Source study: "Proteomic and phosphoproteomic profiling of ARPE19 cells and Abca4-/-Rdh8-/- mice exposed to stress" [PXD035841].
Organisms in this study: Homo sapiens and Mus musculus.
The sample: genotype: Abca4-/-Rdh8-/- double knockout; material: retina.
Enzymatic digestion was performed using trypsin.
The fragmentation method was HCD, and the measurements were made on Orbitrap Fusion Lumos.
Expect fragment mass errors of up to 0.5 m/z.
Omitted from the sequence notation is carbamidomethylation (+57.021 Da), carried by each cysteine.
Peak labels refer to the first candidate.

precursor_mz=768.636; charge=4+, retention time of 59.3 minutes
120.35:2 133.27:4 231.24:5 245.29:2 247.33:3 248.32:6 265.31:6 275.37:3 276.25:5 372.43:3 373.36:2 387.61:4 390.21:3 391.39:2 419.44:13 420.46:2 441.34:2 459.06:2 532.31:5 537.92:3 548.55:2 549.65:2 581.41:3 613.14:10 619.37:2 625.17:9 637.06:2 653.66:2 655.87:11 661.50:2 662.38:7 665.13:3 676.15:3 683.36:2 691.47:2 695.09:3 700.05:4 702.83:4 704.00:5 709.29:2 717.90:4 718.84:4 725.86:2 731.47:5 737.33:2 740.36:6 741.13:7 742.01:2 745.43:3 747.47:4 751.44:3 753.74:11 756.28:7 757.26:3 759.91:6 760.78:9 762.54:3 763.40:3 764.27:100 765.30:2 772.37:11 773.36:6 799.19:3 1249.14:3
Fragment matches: y6+ (772.37); y11++ (625.17); y13++ (702.83); y14++ (753.74); y21+++ (760.78); b2+ (276.25); b4-NH3+ (532.31); p-H2O++++ (764.27)
Top candidate: QFCLQNAQHDPLLTGVSSSTNPFRPQK selected as M+1
Reliability: 85%
Other contenders: another sequence or form [15%]
Modified residues: only the fixed ones
Formula: C133H208N40O42S
Explained intensity: 42%
Measured neutral mass: 3070.515 Da (M+1 peak)
Order not fixed by the main ion series: Q1-F2, C3-N6, A7-L13, G15-V16, S17-N21, P22-K27